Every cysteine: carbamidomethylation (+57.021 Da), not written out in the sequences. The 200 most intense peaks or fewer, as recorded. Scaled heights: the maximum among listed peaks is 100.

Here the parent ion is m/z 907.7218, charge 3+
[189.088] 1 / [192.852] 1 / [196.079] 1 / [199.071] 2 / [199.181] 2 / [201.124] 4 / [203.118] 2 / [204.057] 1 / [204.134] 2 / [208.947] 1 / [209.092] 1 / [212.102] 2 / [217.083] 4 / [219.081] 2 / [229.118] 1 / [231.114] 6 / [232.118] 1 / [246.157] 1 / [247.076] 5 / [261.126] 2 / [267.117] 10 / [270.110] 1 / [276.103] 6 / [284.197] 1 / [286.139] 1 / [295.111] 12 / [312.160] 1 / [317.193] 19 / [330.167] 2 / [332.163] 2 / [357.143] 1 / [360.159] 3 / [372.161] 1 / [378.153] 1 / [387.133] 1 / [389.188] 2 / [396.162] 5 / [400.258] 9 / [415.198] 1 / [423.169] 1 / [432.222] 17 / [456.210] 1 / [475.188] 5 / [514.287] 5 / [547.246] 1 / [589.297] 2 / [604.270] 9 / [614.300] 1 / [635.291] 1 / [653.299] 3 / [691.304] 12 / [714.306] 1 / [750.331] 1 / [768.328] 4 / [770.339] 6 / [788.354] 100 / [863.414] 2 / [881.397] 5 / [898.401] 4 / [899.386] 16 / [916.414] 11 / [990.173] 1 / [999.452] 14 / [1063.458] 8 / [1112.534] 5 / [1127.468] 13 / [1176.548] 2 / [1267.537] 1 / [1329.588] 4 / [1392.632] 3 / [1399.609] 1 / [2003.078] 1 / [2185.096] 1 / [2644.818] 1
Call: M(+15.99)FTSGIDLMDMASELM(+15.99)QPSGDDAAR - 99%
Modified residues: oxidation on M1 and oxidation on M16
Elemental formula: C110H177N29O43S4
Calculated monoisotopic mass: 2720.1438 Da
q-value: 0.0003
Protein's organism: Mus musculus
Observed mass: 2720.144 Da
Order taken from the database: M1-F2, S4-I6, M9-D10, M11-A12, S13-E14, A24-R25
Peak identities: y2 (246.16) | y3 (317.19) | y4 (432.22) | y5 (547.25) | y6 (604.27) | y7 (691.30) | y8 (788.35) | y9 (916.41) | y10 (1063.46) | y11 (1176.55) | y13 (1392.63) | b2 (295.11) | b3 (396.16) | b6 (653.30) | b7 (768.33) | b8 (881.40) | b10 (1127.47) | y4-NH3 (415.20) | y8-H2O (770.34) | y9-H2O (898.40) | y9-NH3 (899.39) | y10-CH4SO (999.45) | y11-CH4SO (1112.53) | b2-CH4SO (231.11) | b3-CH4SO (332.16) | b3-H2O (378.15) | b6-CH4SO (589.30) | b6-H2O (635.29) | b8-H2O (863.41) | a2 (267.12) | internal TS (189.09) | internal SE-H2O (199.07) | internal ID-CO (201.12) | internal SE (217.08) | internal MD-CO (219.08) | internal ID (229.12) | internal MD (247.08) | internal LM(+15.99) (261.13) | internal M(+15.99)Q (276.10) | internal GID (286.14) | internal SEL (330.17) | internal PSGD (357.14) | internal DLM (360.16) | internal LM(+15.99)Q (389.19) | internal DLMD (475.19) | b2-CH4SO iso1 (232.12)

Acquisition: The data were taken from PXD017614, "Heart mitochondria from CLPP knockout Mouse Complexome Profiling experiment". Taxon: Mus musculus. Sample details: material: heart mitochondria; extract: digitonin, BN-PAGE gel slices. Proteins were subjected to digestion with trypsin. MS used: Q Exactive. Note that fragments of known charge are reported as if singly charged.